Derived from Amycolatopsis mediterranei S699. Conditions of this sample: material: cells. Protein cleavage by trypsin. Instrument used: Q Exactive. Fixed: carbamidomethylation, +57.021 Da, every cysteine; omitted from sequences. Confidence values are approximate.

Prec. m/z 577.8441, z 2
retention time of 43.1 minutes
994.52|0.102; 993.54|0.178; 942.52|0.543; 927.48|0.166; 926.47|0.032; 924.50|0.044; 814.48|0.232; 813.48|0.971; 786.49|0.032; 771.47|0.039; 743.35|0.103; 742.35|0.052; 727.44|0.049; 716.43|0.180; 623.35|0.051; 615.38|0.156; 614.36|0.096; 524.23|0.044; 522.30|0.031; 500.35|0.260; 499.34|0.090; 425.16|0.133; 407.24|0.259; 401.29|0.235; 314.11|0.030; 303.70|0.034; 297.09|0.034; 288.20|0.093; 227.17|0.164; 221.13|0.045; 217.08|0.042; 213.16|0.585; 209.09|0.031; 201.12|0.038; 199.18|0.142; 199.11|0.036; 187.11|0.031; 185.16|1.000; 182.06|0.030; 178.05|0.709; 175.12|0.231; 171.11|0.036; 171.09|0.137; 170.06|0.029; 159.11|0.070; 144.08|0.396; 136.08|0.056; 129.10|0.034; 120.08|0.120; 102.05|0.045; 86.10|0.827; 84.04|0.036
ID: LVEPTDVILR, very high, 99%
PTMs: none
Formula: C52H91N13O16
Mass error: +2.6 ppm
Backbone bonds with an ion: 8 of 9
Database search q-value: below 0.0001
Precursor neutral mass: 1153.674 Da
Explained peaks:
immonium E-H2O: 84.04
immonium L/I: 86.10
immonium E: 102.05
internal PT-CO: 171.11
y1: 175.12
a2: 185.16
internal PT: 199.11
internal IL-CO: 199.18
b2: 213.16
internal TD: 217.08
internal IL: 227.17
y2: 288.20
y3: 401.29
y7^2: 407.24
y4: 500.35
b5-H2O: 522.30
y5: 615.38
y6: 716.43
y7: 813.48
y8-H2O: 924.50
y8: 942.52